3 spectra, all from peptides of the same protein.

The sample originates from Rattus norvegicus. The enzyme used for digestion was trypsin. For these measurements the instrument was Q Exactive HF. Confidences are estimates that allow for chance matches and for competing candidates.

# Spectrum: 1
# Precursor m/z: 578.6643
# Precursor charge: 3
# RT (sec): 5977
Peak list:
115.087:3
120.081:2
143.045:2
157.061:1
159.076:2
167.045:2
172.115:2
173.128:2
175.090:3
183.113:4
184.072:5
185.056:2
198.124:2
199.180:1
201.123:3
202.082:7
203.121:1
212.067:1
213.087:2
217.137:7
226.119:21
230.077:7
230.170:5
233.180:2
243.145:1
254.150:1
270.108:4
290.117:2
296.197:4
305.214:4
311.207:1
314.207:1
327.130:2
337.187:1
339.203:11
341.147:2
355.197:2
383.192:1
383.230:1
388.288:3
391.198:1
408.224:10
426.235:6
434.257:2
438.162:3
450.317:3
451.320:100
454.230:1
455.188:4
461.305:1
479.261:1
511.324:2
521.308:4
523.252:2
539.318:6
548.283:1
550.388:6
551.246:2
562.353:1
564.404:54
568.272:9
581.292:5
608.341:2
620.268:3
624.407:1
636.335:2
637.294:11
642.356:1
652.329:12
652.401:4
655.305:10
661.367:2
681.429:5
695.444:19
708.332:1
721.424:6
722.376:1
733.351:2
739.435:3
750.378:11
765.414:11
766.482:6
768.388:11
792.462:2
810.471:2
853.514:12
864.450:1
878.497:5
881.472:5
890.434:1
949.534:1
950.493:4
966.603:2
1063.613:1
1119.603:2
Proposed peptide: NDPQLSLISAMIK[+304.2071], probability 0.99
What each peak is:
m/z 451.320: y1+
m/z 564.404: y2+
m/z 226.119: internal PQ
m/z 695.444: y3+
m/z 853.514: y5+
m/z 750.378: b7-H2O+
m/z 768.388: b7+
m/z 339.203: internal PQL
m/z 637.294: b6-H2O+
m/z 655.305: b6+
m/z 568.272: b5+
m/z 230.077: b2+
m/z 202.082: a2+
m/z 426.235: internal PQLS
m/z 539.318: internal PQLSL
m/z 766.482: y4+
m/z 881.472: b8+
m/z 455.188: b4+
m/z 305.214: whole tag
m/z 296.197: internal LSL-H2O
m/z 950.493: b9-H2O+
m/z 183.113: internal LS-H2O
m/z 652.401: internal PQLSLI
m/z 438.162: b4-NH3+
m/z 201.123: internal LS
m/z 551.246: b5-NH3+
m/z 213.087: internal DP
m/z 966.603: y6+
m/z 810.471: y12++
m/z 198.124: internal PQ-CO
m/z 173.128: internal LS-CO
m/z 341.147: internal DPQ
m/z 290.117: internal SAM
m/z 327.130: b3+
m/z 159.076: internal SA
m/z 454.230: internal DPQL
m/z 314.207: internal LSL
m/z 864.450: b8-NH3+
m/z 212.067: b2-H2O+

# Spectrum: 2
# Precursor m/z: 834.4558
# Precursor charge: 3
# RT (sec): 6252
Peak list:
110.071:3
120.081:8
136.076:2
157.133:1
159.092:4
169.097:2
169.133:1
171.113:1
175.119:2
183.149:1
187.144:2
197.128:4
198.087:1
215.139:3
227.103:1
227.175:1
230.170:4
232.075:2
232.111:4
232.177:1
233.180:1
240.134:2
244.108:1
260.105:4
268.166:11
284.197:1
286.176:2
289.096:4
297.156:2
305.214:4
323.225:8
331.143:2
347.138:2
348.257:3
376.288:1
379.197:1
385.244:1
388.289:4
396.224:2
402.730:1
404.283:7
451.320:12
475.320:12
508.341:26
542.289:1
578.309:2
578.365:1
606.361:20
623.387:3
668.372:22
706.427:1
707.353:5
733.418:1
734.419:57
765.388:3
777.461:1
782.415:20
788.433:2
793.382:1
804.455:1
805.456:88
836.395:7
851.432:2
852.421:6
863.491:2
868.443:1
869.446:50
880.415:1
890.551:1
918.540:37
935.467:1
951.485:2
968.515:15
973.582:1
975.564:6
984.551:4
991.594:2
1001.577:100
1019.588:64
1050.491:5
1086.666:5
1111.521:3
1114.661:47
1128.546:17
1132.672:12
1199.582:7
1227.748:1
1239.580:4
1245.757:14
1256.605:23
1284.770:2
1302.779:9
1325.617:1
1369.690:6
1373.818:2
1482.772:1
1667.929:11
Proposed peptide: [+304.2071]-VAMQALTLLGAC[+57.0215]VSNC[+57.0215]GK[+304.2071], probability 0.99
What each peak is:
m/z 1001.577: b7-H2O+
m/z 805.456: b5+
m/z 1019.588: b7+
m/z 734.419: b4+
m/z 869.446: y5+
m/z 1114.661: b8-H2O+
m/z 918.540: b6+
m/z 508.341: y2+
m/z 1256.605: y9+
m/z 668.372: y3+
m/z 606.361: b3+
m/z 782.415: y4+
m/z 1128.546: y7+
m/z 968.515: y6+
m/z 1245.757: b9+
m/z 475.320: b2+
m/z 451.320: y1+
m/z 1132.672: b8+
m/z 268.166: internal ALT-H2O
m/z 1302.779: b10+
m/z 404.283: b1+
m/z 1199.582: y8+
m/z 1369.690: y10+
m/z 852.421: y5-NH3+
m/z 305.214: whole tag
m/z 1239.580: y9-NH3+
m/z 197.128: internal LT-H2O
m/z 289.096: internal GAC[+57.0215]
m/z 260.105: internal MQ
m/z 232.111: internal MQ-CO
m/z 1111.521: y7-NH3+
m/z 215.139: internal LT
m/z 765.388: y4-NH3+
m/z 187.144: internal LT-CO
m/z 788.433: b5-NH3+
m/z 1373.818: b11+
m/z 951.485: y6-NH3+
m/z 232.075: internal AC[+57.0215]
m/z 1284.770: b10-H2O+
m/z 331.143: internal AMQ
m/z 991.594: a7+
m/z 851.432: y5-H2O+
m/z 286.176: internal ALT
m/z 347.138: internal C[+57.0215]VS
m/z 171.113: internal LG
m/z 706.427: a4+
m/z 890.551: a6+
m/z 284.197: internal LLG
m/z 578.365: a3+
m/z 376.288: a1+
m/z 777.461: a5+
m/z 385.244: internal TLLG
m/z 1482.772: y11+
m/z 1227.748: b9-H2O+
m/z 227.175: internal LL

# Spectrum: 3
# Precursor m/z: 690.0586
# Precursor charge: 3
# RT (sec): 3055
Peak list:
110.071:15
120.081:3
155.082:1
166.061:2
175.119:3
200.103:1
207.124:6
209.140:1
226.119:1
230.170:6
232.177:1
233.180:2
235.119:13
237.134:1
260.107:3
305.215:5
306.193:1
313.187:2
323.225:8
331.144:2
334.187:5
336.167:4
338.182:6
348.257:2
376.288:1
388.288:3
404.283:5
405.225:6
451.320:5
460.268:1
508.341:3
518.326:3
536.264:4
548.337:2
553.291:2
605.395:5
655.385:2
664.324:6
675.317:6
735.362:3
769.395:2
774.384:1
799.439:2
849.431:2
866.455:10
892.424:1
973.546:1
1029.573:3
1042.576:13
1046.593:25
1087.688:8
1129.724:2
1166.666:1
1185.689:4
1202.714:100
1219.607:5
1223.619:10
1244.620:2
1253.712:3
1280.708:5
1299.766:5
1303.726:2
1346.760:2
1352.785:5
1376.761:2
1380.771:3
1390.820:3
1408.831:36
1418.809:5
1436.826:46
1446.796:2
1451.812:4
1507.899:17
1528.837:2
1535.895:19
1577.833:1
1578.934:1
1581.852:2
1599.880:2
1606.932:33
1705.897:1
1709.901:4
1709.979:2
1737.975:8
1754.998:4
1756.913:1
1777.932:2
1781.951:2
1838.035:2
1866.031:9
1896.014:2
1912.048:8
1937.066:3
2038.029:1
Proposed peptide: [+304.2071]-VNHK[+304.2071]DPHVAMQAL, probability 0.99
What each peak is:
m/z 1202.714: b5+
m/z 1436.826: b7+
m/z 1408.831: a7+
m/z 1606.932: b9+
m/z 1535.895: b8+
m/z 1507.899: a8+
m/z 110.071: imm(H)
m/z 235.119: internal PH
m/z 866.455: y8+
m/z 1866.031: b11+
m/z 1087.688: b4+
m/z 1737.975: b10+
m/z 405.225: internal PHVA
m/z 664.324: internal PHVAMQ
m/z 207.124: internal PH-CO
m/z 404.283: b1+
m/z 334.187: internal PHV
m/z 1299.766: b6+
m/z 305.215: whole tag
m/z 1418.809: b7-H2O+
m/z 536.264: internal PHVAM
m/z 1185.689: b5-NH3+
m/z 1937.066: b12+
m/z 518.326: b2+
m/z 260.107: internal MQ
m/z 1838.035: a11+
m/z 313.187: y3-H2O+
m/z 655.385: b3+
m/z 799.439: internal NHK[+304.2071]D
m/z 548.337: internal K[+304.2071]D
m/z 769.395: y7+
m/z 331.144: internal AMQ
m/z 849.431: y8-NH3+
m/z 1709.979: a10+
m/z 1578.934: a9+
m/z 376.288: a1+
m/z 200.103: internal QA
m/z 237.134: internal HV
m/z 209.140: internal HV-CO

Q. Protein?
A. RCG55706 (Stam, A0A0G2K9W6).

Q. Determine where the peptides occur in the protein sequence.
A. VNHKDPHVAMQAL (54-66), VAMQALTLLGACVSNCGK (61-78), NDPQLSLISAMIK (121-133).

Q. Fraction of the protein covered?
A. They cover 38 of 547 residues (7%).